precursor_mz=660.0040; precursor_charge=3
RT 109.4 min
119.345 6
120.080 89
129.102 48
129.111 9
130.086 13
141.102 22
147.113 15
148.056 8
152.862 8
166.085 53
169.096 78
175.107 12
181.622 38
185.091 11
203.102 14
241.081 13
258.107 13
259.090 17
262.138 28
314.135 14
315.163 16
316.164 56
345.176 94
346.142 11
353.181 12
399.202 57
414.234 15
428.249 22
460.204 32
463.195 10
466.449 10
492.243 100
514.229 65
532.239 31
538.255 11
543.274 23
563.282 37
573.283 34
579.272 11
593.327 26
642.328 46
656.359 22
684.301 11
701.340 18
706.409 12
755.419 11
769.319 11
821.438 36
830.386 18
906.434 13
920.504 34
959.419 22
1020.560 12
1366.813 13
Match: TTEQLQEEVVDLKGELF, confident, 99%
Modified residues: none; Precursor mass error: -2.1 ppm; Explained intensity: 33%; Precursor neutral mass: 1976.990 Da; Cleavage: one end was not made by the enzyme; Stretches of unproven order: E3-Q4, K13-L16
Fragment annotation:
119.345 6 [?]
120.080 89 [Imm-F]
129.102 48 [?]
129.111 9 [?]
130.086 13 [?]
141.102 22 [?]
147.113 15 [?]
148.056 8 [?]
152.862 8 [?]
166.085 53 [y1]
169.096 78 [?]
175.107 12 [a2]
181.622 38 [?]
185.091 11 [b2-H2O]
203.102 14 [b2]
241.081 13 [?]
258.107 13 [?]
259.090 17 [?]
262.138 28 [?]
314.135 14 [b3-H2O]
315.163 16 [internal-KGE]
316.164 56 [?]
345.176 94 [?]
346.142 11 [?]
353.181 12 [?]
399.202 57 [?]
414.234 15 [internal-DLKG]
428.249 22 [internal-LKGE]
460.204 32 [b4]
463.195 10 [?]
466.449 10 [?]
492.243 100 [?]
514.229 65 [?]
532.239 31 [?]
538.255 11 [?]
543.274 23 [?]
563.282 37 [?]
573.283 34 [b5]
579.272 11 [?]
593.327 26 [y5]
642.328 46 [?]
656.359 22 [?]
684.301 11 [?]
701.340 18 [b6]
706.409 12 [y6]
755.419 11 [?]
769.319 11 [?]
821.438 36 [y7]
830.386 18 [b7]
906.434 13 [?]
920.504 34 [y8]
959.419 22 [b8]
1020.560 12 [?]
1366.813 13 [?]

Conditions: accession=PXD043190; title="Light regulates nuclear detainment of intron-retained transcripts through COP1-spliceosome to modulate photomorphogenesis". Sample: Arabidopsis thaliana. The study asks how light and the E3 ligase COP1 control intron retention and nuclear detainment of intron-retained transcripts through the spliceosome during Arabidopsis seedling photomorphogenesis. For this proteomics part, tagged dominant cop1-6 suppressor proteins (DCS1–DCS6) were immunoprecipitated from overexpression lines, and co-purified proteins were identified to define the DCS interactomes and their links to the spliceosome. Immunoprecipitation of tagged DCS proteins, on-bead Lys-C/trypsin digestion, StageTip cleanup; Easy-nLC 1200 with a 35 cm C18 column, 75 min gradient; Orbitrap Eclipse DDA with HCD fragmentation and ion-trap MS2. Sample details: genotype: DCS2 overexpression (YFP tag); treatment: immunoprecipitation bait DCS2 (YFP tag). The protein sample was treated with trypsin for digestion. The data were collected using HCD fragmentation.